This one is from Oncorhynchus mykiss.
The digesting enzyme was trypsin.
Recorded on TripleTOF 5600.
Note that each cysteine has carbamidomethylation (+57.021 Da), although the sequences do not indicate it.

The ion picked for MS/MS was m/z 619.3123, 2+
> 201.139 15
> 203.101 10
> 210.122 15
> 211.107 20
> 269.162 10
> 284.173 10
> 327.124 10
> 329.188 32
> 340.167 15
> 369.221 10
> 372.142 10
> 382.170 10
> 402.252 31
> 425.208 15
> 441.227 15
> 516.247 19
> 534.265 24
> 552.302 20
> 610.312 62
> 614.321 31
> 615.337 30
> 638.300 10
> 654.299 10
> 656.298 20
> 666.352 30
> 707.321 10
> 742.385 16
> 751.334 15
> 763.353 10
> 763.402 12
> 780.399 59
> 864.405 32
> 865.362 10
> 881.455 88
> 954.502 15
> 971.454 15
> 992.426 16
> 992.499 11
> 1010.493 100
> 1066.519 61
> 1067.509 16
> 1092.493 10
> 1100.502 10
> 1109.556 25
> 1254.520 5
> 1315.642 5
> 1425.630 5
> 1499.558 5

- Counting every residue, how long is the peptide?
  Number of residues: 10.

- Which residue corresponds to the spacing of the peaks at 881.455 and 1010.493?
  With a residue mass of 129.043, glutamate (E) matches the gap of 129.038.

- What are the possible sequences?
  #1 QVETNTYNIR | 99%

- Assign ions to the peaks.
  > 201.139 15 ?
> 203.101 10 ?
> 210.122 15 b2-H2O
> 211.107 20 b2-NH3
> 269.162 10 ?
> 284.173 10 ?
> 327.124 10 ?
> 329.188 32 a3
> 340.167 15 ?
> 369.221 10 ?
> 372.142 10 ?
> 382.170 10 ?
> 402.252 31 y3
> 425.208 15 ?
> 441.227 15 y7(2+)
> 516.247 19 ?
> 534.265 24 ?
> 552.302 20 ?
> 610.312 62 precursor-H2O(2+)
> 614.321 31 ?
> 615.337 30 ?
> 638.300 10 ?
> 654.299 10 ?
> 656.298 20 b6-NH3
> 666.352 30 y5
> 707.321 10 ?
> 742.385 16 ?
> 751.334 15 ?
> 763.353 10 ?
> 763.402 12 ?
> 780.399 59 y6
> 864.405 32 y7-NH3
> 865.362 10 ?
> 881.455 88 y7
> 954.502 15 ?
> 971.454 15 ?
> 992.426 16 ?
> 992.499 11 y8-H2O
> 1010.493 100 y8
> 1066.519 61 ?
> 1067.509 16 ?
> 1092.493 10 ?
> 1100.502 10 ?
> 1109.556 25 y9
> 1254.520 5 ?
> 1315.642 5 ?
> 1425.630 5 ?
> 1499.558 5 ?

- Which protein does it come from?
  Villin-1 (A0A8C7QA15), residues 130 to 139 (shared; other genes: 10).

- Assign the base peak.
  m/z 1010.493 is assigned as y8, that is, the last 8 residues (ETNTYNIR), charge 1+.

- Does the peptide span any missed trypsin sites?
  No.

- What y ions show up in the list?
  y3, y5, y6, y7, y8 and y9.